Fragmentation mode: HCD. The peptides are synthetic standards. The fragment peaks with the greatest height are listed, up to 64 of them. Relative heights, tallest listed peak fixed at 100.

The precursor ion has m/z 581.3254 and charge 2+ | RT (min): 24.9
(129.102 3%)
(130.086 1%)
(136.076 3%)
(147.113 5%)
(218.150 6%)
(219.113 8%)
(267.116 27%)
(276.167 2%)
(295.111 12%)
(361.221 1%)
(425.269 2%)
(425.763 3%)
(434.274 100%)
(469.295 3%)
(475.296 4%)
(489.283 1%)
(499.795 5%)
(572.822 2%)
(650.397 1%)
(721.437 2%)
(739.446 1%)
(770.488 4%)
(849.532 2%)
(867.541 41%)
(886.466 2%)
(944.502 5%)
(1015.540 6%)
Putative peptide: YMPPRSLVAK (0.99)
Modified residues: none
Chemical formula: C53H88N14O13S
Backbone bonds with an ion: 5 of 9
Order taken from the database: P4-V8
Annotated peaks:
- y(1)-H2O, 129.10
- y(1)-NH3, 130.09
- immonium Y, 136.08
- y(1), 147.11
- y(2), 218.15
- a(2), 267.12
- b(2), 295.11
- y(8)-H2O++, 425.27
- y(8)-NH3++, 425.76
- y(8)++, 434.27
- y(9)++, 499.80
- PPRSLV internal, 650.40
- y(7), 770.49
- y(8)-H2O, 849.53
- y(8), 867.54
- b(8), 944.50
- b(9), 1015.54